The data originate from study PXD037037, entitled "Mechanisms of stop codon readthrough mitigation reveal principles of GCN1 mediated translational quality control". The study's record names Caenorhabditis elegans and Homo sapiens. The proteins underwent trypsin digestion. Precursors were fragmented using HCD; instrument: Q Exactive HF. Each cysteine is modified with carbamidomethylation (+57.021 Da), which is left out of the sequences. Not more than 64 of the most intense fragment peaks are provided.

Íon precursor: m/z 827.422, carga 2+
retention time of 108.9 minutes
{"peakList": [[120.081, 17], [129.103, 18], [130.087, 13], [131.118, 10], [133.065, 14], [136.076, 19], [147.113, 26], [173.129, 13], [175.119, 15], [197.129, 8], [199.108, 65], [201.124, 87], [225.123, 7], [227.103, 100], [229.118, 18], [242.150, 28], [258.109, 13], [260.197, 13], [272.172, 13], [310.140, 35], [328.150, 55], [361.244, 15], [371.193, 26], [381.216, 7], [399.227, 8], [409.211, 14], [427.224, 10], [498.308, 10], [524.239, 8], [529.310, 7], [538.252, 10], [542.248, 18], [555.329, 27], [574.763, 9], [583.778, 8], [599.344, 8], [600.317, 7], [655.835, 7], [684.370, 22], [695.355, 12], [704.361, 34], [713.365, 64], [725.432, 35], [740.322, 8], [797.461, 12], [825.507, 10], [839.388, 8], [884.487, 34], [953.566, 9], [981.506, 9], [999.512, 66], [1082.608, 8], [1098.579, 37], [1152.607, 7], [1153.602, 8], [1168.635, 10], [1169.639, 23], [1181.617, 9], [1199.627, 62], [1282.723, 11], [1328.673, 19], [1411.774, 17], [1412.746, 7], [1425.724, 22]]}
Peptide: DLPETVDSLEGHTLK
ID confidence: high
Also possible: -
PTMs: none
Theoretical neutral mass: 1652.8257 Da
Share of listed intensity explained: 69%
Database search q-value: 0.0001
Protein's organism: Caenorhabditis elegans
Precursor neutral mass: 1652.829 Da
Order taken from the database: D1-L2
Matched peaks: 129.10: y(1)-H2O, 130.09: y(1)-NH3, 147.11: y(1), 199.11: internal PE-CO, 201.12: a(2), 227.10: internal PE, 229.12: b(2), 260.20: y(2), 310.14: internal PET-H2O, 328.15: internal PET, 361.24: y(3), 399.23: y(7)²⁺, 498.31: y(4), 538.25: b(5)-H2O, 542.25: internal PETVD, 555.33: y(5), 600.32: y(11)²⁺, 655.84: y(12)-H2O²⁺, 684.37: y(6), 704.36: y(13)-H2O²⁺, 713.37: y(13)²⁺, 797.46: y(7), 839.39: b(8)-H2O, 884.49: y(8), 981.51: y(9)-H2O, 999.51: y(9), 1098.58: y(10), 1181.62: y(11)-H2O, 1199.63: y(11), 1328.67: y(12), 1425.72: y(13)
Probably mixed in: IQELSEQVPVGSIPR/2 at m/z 826.46, with 175.12: y(1), 242.15: b(2), 272.17: y(2), 371.19: b(3), 529.31: y(5), 725.43: y(7), 1168.64: y(11)